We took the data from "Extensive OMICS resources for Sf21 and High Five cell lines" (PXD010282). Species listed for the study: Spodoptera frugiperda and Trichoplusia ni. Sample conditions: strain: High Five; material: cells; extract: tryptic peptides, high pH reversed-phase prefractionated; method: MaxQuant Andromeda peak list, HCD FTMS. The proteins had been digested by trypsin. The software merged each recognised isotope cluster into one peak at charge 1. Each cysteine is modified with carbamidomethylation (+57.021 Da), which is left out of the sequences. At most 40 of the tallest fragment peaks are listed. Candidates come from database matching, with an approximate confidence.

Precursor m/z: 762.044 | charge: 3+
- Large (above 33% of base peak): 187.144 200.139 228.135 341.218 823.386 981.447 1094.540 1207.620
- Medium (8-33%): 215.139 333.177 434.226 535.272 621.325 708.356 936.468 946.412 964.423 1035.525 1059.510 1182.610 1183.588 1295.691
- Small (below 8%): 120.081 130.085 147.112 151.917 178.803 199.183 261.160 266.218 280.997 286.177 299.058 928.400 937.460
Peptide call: TLASSSQDSSLILW[Dioxidation]DLTTGEK
Confidence in the match: 0.85
Molecular formula: C97H158N24O39
Matched intensity: 51%
Bonds covered: 10 of 20
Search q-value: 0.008
Protein's organism: Trichoplusia ni
Peak assignments: y1-NH3 = 130.085, y1 = 147.112, a2 = 187.144, b2 = 215.139, b3 = 286.177, y3 = 333.177, y4 = 434.226, y5 = 535.272, b10-H2O = 946.412, b10 = 964.423, y8 = 981.447, y9 = 1094.540, y10 = 1207.620